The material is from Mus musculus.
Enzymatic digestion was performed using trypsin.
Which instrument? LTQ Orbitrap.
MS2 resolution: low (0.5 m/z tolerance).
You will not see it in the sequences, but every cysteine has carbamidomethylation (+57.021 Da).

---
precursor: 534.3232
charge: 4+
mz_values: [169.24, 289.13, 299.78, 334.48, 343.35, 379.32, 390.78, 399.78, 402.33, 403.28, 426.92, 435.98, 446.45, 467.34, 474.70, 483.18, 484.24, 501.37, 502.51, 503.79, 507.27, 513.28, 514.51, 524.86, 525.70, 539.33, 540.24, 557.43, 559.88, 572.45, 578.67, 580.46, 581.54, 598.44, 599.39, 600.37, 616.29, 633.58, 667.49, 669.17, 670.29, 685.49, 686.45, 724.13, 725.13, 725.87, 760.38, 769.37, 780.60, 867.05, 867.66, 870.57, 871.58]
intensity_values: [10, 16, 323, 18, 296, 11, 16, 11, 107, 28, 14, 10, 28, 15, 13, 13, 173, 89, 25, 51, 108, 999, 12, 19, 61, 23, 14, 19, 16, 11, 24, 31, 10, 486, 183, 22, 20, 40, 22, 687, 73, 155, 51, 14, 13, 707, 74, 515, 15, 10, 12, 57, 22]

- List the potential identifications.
  1. RTPTTLSIKPLGAISPVLNR: very strong, 99%

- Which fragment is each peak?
  299.78 is y5++, 343.35 is y6++, 402.33 is y3+, 403.28 is y3+ M+1, 484.24 is b14+++ or y4-NH3+, 501.37 is y4+, 502.51 is y4+ M+1, 513.28 is b15+++, 580.46 is y5-H2O+, 581.54 is y5-H2O+ M+1, 598.44 is y5+, 599.39 is y5+ M+1, 667.49 is y6-H2O+, 669.17 is b13++, 685.49 is y6+, 686.45 is y6+ M+1, 725.87 is b14++, 769.37 is b15++, 870.57 is b8+, 871.58 is b8+ M+1